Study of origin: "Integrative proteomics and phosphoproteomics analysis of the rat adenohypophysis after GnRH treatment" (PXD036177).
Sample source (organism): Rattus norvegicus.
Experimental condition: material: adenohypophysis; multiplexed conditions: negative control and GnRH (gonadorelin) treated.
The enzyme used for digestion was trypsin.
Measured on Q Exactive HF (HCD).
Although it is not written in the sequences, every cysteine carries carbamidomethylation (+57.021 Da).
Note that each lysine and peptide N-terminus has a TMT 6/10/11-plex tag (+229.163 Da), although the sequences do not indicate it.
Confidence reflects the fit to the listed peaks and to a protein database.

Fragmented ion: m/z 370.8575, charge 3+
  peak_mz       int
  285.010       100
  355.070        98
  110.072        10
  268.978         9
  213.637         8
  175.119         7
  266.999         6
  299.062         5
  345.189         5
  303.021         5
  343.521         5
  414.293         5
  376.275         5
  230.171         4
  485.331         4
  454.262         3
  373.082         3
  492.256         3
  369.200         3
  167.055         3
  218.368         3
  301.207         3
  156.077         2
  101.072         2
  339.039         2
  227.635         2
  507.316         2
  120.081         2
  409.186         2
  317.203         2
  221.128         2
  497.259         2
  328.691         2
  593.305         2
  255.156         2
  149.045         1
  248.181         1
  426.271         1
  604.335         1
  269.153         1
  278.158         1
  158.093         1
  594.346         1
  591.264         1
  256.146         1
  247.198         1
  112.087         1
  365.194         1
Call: SHTFSM(ox)R, very likely, 90%
Theoretical neutral mass: 1109.5491 Da
Error: +1.4 ppm
Explained intensity: 14%
Bond coverage: 5 of 6
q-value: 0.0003
Fragment matches: 110.072 H immonium, 175.119 y1, 345.189 y3-CH4SO, 230.171 cleaved tag, 454.262 b2, 492.256 y4-CH4SO, 227.635 b2++, 120.081 F immonium, 409.186 y3, 317.203 b1, 593.305 y5-CH4SO, 426.271 a2, 269.153 b3-H2O++, 278.158 b3++, 158.093 y1-NH3, 112.087 R-NH3 immonium